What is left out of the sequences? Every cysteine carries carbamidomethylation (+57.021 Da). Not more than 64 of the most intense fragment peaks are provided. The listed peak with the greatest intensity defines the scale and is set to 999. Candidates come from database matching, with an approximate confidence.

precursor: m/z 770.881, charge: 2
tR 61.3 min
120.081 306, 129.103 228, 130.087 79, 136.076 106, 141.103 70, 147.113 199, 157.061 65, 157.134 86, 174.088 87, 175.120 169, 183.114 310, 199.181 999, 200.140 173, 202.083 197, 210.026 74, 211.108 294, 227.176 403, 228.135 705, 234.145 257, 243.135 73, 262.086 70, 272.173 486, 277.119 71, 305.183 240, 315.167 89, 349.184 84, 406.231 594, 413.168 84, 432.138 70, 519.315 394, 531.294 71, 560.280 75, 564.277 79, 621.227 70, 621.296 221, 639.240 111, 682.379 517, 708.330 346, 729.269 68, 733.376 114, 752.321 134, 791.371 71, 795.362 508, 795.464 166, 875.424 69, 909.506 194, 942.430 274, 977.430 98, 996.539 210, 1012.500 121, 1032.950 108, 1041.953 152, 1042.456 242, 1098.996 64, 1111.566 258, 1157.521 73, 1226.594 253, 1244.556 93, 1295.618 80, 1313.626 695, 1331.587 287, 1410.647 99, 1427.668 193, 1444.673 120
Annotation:
129.10	y1-H2O
130.09	y1-NH3
136.08	Y immonium
147.11	y1
174.09	int NS-CO
200.14	a2
202.08	int NS
211.11	b2-NH3
228.14	b2
234.15	y2
305.18	y3
315.17	b3
406.23	y4
413.17	b4-NH3
432.14	int NSDD
519.32	y5
682.38	y6
729.27	b7-NH3
795.46	y7
909.51	y8
996.54	y9
1111.57	y10
1226.59	y11
1295.62	y12-H2O
1313.63	y12
1410.65	y13-NH3
1427.67	y13
Candidate sequences: {"INSDDSNLYLTASK": "almost certain, 99%"}
Modified residues: none
Formula: C65H105N17O26
Matched intensity: 49%
Cleavages seen: 13 of 13
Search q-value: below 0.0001
Protein match: Ras-related protein Rab-34 (RAB34, Q9BZG1)
Position in protein: 239-252
Organism: Homo sapiens
Precursor neutral mass: 1539.747 Da

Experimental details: The sample material stems from Homo sapiens. The sample: strain: A375 melanoma cell line; material: cells; extract: streptavidin enrichment of biotinylated proteins. Cleavage enzyme: trypsin. Precursors were fragmented using HCD; instrument: Q Exactive.